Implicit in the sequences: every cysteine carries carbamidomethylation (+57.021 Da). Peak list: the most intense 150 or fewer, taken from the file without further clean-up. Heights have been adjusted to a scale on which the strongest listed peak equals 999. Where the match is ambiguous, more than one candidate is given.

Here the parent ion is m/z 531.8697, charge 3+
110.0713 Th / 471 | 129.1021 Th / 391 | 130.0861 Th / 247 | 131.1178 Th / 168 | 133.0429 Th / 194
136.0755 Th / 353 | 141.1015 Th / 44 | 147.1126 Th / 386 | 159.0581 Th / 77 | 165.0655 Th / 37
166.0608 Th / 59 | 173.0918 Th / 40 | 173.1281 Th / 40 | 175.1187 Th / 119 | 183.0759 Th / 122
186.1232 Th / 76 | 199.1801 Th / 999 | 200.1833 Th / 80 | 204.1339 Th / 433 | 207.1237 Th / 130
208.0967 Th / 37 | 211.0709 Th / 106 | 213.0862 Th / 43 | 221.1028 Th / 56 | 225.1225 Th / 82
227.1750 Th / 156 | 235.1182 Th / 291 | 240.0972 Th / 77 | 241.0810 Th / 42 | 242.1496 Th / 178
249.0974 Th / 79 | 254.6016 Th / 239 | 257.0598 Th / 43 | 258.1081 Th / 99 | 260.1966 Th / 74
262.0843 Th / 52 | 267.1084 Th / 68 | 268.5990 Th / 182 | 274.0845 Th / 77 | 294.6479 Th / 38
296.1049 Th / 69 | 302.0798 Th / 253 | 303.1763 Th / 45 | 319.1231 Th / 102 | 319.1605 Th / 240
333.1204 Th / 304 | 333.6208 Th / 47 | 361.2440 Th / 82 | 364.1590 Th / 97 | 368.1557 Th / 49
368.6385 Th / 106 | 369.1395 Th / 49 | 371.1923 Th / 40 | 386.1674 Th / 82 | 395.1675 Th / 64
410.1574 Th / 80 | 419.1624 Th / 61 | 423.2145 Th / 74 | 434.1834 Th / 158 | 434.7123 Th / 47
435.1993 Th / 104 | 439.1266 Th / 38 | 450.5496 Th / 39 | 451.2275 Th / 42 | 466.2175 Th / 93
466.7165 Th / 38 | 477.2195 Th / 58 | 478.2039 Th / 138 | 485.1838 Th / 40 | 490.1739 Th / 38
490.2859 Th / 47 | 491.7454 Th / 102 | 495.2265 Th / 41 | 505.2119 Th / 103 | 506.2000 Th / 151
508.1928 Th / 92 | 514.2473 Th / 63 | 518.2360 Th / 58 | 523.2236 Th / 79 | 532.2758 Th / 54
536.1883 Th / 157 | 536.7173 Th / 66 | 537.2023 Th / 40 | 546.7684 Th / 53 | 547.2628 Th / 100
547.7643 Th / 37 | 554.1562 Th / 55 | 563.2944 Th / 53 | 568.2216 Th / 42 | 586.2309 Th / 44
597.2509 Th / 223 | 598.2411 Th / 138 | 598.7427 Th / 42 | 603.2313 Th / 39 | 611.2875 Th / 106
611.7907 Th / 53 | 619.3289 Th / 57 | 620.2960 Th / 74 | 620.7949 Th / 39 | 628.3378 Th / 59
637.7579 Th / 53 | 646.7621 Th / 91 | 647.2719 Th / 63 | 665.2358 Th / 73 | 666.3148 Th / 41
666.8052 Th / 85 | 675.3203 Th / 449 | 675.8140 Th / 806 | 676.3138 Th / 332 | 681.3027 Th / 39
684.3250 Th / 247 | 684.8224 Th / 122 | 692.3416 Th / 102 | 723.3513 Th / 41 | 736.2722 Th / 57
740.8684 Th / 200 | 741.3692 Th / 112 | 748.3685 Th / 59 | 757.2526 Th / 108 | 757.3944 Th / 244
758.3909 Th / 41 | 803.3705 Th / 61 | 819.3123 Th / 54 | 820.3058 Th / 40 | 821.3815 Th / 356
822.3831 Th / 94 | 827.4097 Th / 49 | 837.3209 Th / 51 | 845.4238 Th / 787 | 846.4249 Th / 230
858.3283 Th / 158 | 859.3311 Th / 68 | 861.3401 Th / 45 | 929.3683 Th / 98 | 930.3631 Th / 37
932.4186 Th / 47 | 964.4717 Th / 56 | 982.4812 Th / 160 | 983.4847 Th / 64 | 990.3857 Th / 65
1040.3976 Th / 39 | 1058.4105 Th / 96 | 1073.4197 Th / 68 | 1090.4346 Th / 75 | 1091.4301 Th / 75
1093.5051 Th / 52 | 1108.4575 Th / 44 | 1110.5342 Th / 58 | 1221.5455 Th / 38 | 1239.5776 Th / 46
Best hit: [Delta:H(2)C(2)]-CDPHEATCYDDGK, probability 0.85; or none of these, probability 0.15
Precursor mass error: +0.1 ppm
Measured neutral mass: 1592.587 Da
Residues whose order the peaks leave open: C1-D2
Explained peaks:
immonium H 110.0713
y1-H2O 129.1021
y1-NH3 130.0861
immonium C(cam) 133.0429
immonium Y 136.0755
y1 147.1126
a1 159.0581
y2-H2O 186.1232
y2 204.1339
b4++ 268.5990
a2 274.0845
b2 302.0798
y3 319.1605
b5++ 333.1204
b5++ 13C 333.6208
internal PHE 364.1590
b6++ 368.6385
b6++ 13C 369.1395
b7-H2O++ 410.1574
b7++ 419.1624
y4 434.1834
internal PHEA 435.1993
internal CYD 439.1266
b8-H2O++ 490.1739
a4 508.1928
b4 536.1883
internal CYDD 554.1562
y5 597.2509
y10++ 598.2411
y10++ 13C 598.7427
y11-H2O++ 637.7579
y11++ 646.7621
b5 665.2358
b6 736.2722
b7-H2O 819.3123
b7 837.3209
y7 858.3283
y7 13C 859.3311
y8 929.3683
y9-H2O 1040.3976
y9 1058.4105

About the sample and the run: The biological source of the sample is Canis lupus lupus. Sample conditions: material: periodontal ligament stem cells. The digesting enzyme was trypsin. Instrument used: Q Exactive.